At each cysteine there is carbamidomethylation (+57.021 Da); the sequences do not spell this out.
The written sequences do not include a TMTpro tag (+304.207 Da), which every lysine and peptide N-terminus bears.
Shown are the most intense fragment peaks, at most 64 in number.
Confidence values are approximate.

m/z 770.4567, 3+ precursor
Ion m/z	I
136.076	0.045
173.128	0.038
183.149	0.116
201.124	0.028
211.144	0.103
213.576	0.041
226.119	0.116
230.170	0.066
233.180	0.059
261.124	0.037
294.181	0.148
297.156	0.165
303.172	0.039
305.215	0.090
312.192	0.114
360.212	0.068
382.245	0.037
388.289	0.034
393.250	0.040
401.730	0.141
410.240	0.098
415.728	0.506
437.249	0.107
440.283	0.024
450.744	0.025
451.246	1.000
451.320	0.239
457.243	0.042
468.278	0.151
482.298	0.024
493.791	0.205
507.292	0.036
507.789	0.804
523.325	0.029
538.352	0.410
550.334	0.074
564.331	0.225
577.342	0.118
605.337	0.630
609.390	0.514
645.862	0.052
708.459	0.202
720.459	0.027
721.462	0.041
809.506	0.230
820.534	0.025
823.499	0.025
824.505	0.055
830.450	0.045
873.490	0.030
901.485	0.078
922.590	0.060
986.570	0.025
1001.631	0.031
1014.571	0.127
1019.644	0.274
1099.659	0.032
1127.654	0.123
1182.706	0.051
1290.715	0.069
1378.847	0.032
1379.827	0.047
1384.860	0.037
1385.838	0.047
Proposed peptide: YHPQALIYPLTVASK (prob. 99%)
Mods: only the fixed ones
Elemental formula: C97[13C]14H175N21[15N]4O27
Monoisotopic mass: 2308.3440 Da
Precursor error: +1.8 ppm
Bond coverage: 13 of 14
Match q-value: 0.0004
Precursor neutral mass: 2308.348 Da
Fragment annotation: 451.320 = y1; 538.352 = y2; 609.390 = y3; 708.459 = y4; 809.506 = y5; 922.590 = y6; 1019.644 = y7; 1182.706 = y8; 468.278 = b1; 605.337 = b2; 303.172 = b2++; 830.450 = b4; 415.728 = b4++; 901.485 = b5; 451.246 = b5++; 1014.571 = b6; 507.789 = b6++; 1127.654 = b7; 564.331 = b7++; 1290.715 = b8; 645.862 = b8++; 1001.631 = y7-H2O; 440.283 = a1; 577.342 = a2; 873.490 = a5; 986.570 = a6; 1099.659 = a7; 173.128 = internal TV-CO; 183.149 = internal PL-CO; 201.124 = internal TV; 211.144 = internal PL; 226.119 = internal PQ; 261.124 = internal YP; 294.181 = internal PLT-H2O; 297.156 = internal PQA; 312.192 = internal PLT; 410.240 = internal PQAL; 482.298 = internal PLTVA; 523.325 = internal PQALI; 136.076 = Y immonium; 305.215 = intact tag

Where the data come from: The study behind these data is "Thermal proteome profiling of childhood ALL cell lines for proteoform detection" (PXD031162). Organism: Homo sapiens. Experimental condition: material: cells; health: childhood B cell precursor acute lymphoblastic leukemia; extract: soluble protein after heat treatment; fraction: 56. The proteins were cleaved with trypsin. Setup: Q Exactive HF, HCD.